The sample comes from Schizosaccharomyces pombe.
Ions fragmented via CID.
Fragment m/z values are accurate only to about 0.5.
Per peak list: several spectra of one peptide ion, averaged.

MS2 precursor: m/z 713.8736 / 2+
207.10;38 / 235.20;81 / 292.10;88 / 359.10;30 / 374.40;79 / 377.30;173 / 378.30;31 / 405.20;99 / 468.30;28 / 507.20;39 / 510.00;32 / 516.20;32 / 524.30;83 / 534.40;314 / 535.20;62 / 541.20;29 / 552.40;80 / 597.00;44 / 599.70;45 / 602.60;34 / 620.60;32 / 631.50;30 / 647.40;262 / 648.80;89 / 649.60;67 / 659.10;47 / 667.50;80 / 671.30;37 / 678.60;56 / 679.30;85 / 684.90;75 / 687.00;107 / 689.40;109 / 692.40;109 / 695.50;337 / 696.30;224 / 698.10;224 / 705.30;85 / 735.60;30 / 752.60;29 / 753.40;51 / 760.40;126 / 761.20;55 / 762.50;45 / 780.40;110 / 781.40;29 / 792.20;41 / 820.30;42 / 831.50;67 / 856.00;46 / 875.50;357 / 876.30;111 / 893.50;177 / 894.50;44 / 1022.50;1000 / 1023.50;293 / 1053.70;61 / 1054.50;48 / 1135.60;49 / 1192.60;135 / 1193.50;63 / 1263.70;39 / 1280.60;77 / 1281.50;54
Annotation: 207.10 -> a2 | 235.20 -> b2 | 292.10 -> b3 | 374.40 -> y3 | 377.30 -> a4 | 405.20 -> b4 | 516.20 -> y4-H2O | 524.30 -> a5 | 534.40 -> y4 | 552.40 -> b5 | 597.00 -> y10^2 | 647.40 -> y5 | 760.40 -> y6 | 762.50 -> b7-H2O | 780.40 -> b7 | 781.40 -> b7 13C | 875.50 -> y7 | 893.50 -> b8 | 894.50 -> b8 13C | 1022.50 -> y8 | 1023.50 -> y8 13C | 1135.60 -> y9 | 1192.60 -> y10 | 1193.50 -> y10 13C | 1280.60 -> b11 | 1281.50 -> b11 13C
Possible sequences:
- YAGIFDILC(cam)NIK (0.99)
Backbone bonds with an ion: 9 of 11
Stretches of unproven order: Y1-A2, N10-I11